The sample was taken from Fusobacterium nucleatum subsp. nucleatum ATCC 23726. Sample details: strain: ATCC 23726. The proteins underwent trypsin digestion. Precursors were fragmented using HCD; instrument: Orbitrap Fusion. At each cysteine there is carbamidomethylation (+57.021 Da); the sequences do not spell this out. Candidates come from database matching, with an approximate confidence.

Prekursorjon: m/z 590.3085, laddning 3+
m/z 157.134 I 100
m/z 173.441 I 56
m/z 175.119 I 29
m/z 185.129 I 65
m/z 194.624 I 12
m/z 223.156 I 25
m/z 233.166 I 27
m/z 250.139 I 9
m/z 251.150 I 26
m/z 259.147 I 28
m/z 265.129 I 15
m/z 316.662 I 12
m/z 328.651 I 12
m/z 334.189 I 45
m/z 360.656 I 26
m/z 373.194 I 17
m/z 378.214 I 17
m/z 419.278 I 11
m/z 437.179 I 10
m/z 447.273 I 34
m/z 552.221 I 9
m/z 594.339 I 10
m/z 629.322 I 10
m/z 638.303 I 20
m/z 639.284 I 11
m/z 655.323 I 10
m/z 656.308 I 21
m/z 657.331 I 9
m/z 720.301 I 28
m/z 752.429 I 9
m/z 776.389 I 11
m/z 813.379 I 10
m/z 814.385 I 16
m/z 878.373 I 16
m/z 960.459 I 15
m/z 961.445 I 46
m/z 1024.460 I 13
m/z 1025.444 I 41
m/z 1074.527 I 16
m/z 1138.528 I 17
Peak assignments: a2 at 157.134 | y1 at 175.119 | b2 at 185.129 | int. PVH at 334.189 | y6²⁺ at 360.656 | y3 at 437.179 | int. IPVH at 447.273 | y11²⁺ at 638.303 | y6-CH4SO at 656.308 | y6 at 720.301 | y8 at 878.373 | y9-CH4SO at 961.445 | y9 at 1025.444 | y10-CH4SO at 1074.527 | y10 at 1138.528
Suggested sequence: AIIPVHIFGTPAN[Deamidated]M[Oxidation]DR
Confidence: 0.98
Mass error: +3.3 ppm; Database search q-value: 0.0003; Taxon: Fusobacterium nucleatum